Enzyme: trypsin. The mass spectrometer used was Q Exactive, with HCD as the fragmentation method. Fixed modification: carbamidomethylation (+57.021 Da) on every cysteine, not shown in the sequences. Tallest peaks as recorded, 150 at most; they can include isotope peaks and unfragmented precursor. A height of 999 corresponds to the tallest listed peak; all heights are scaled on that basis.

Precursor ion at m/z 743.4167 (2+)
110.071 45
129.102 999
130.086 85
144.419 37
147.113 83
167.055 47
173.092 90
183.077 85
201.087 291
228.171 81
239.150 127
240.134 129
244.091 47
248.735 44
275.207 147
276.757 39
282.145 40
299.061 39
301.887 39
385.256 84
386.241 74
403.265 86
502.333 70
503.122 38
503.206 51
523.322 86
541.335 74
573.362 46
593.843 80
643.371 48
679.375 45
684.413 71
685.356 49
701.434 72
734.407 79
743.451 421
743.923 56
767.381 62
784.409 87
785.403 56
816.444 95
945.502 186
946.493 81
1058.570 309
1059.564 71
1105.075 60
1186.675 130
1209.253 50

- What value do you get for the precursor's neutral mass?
  By the relation M = (m/z − 1.00728) × 2, M is 1484.819 Da.

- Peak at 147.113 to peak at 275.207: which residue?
  With a residue mass of 128.095, lysine (K) matches the gap of 128.094.

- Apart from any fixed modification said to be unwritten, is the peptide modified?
  No reportable modification.

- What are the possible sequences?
  EAVKLEDQAVQKK, probability 0.99

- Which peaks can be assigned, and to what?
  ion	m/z
y1-H2O	129.102
y1-NH3	130.086
y1	147.113
a2	173.092
b2-H2O	183.077
b2	201.087
int(VK)	228.171
int(DQ)	244.091
y2	275.207
b3-H2O	282.145
y3-H2O	385.256
y3-NH3	386.241
y3	403.265
y4	502.333
b5-H2O	523.322
b5	541.335
y5	573.362
y10++	593.843
y11++	643.371
y6-NH3	684.413
y6	701.434
prec-H2O++	734.407
b7-H2O	767.381
b7	785.403
y7	816.444
y8	945.502
y9	1058.570
y10	1186.675